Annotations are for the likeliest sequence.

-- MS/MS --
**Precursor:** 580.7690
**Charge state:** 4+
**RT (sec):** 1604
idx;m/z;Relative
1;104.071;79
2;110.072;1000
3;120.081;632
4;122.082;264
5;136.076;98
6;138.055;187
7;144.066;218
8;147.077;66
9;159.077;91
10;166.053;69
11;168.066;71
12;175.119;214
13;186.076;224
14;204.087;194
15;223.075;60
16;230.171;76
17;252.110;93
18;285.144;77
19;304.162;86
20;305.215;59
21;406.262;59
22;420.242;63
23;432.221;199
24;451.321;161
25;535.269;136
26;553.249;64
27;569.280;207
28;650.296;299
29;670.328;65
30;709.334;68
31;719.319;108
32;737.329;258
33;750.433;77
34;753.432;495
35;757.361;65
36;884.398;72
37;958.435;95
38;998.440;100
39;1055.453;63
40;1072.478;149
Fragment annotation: 175.119 y1 +R | 304.162 y2 +E | 432.221 y3 +Q | 569.280 y4 +H | 285.144 y4++ | 670.328 y5 +T | 757.361 y6 +S | 958.435 y8 +SN | 1072.478 y9 +N | 420.242 b1 +[TMTpro]-D | 535.269 b2 +D | 650.296 b3 +D | 737.329 b4 +S | 884.398 b5 +F | 998.440 b6 +N | 1055.453 y9-NH3 | 719.319 b4-H2O | 709.334 a4 | 252.110 internal HN | 110.072 immonium H | 120.081 immonium F | 305.215 intact tag
Proposed peptide: [TMTpro]-DDDSFNLHNSNSTHQER
Match probability: 0.99
Not ruled out: nothing close
Modified residues: a TMTpro tag on the N-terminus
Molecular formula: C88[13C]7H143N29[15N]2O37
Theoretical neutral mass: 2319.0437 Da
Source protein: Vasculin (GPBP1, Q86WP2)
Protein's organism: Homo sapiens

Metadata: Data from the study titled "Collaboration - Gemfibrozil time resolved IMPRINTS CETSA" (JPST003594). The sample material stems from Homo sapiens. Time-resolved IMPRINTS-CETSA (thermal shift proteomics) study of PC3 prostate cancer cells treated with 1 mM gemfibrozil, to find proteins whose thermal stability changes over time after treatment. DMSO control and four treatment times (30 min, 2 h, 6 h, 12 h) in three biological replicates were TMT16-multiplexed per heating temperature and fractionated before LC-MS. The sample: strain: PC3; fraction: 18. The enzyme used for digestion was trypsin. The peptide ions were fragmented by HCD; the mass spectrometer was Q Exactive.